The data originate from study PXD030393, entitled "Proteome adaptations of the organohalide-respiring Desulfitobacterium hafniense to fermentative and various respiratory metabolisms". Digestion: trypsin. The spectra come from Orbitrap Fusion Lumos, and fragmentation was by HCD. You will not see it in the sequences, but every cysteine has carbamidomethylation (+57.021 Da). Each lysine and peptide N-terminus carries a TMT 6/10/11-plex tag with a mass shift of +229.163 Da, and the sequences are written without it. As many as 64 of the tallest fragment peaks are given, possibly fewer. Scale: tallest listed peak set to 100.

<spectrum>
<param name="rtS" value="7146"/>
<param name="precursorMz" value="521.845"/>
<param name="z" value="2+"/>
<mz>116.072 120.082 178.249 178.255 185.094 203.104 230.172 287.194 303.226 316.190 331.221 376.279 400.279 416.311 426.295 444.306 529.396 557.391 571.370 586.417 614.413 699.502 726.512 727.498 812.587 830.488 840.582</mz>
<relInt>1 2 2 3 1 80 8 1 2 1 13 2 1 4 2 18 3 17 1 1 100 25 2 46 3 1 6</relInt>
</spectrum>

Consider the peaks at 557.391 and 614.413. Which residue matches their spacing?
The spacing comes out at 57.022. That corresponds to glycine (G), residue mass 57.021.

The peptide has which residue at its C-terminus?
The residue is serine (S).

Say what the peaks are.
203.104 y2 +PS | 316.190 y3 +I | 331.221 b1 +T | 444.306 b2 +L | 557.391 b3 +L | 614.413 b4 +G | 727.498 b5 +I | 840.582 b6 +I | 185.094 y2-H2O | 426.295 b2-H2O | 303.226 a1 | 416.311 a2 | 529.396 a3 | 586.417 a4 | 699.502 a5 | 812.587 a6 | 230.172 tag ion

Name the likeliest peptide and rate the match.
TLLGIIPS, very strong, 99%

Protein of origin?
ABC transporter related (Dhaf_3134, B8G096), residues 369 to 376.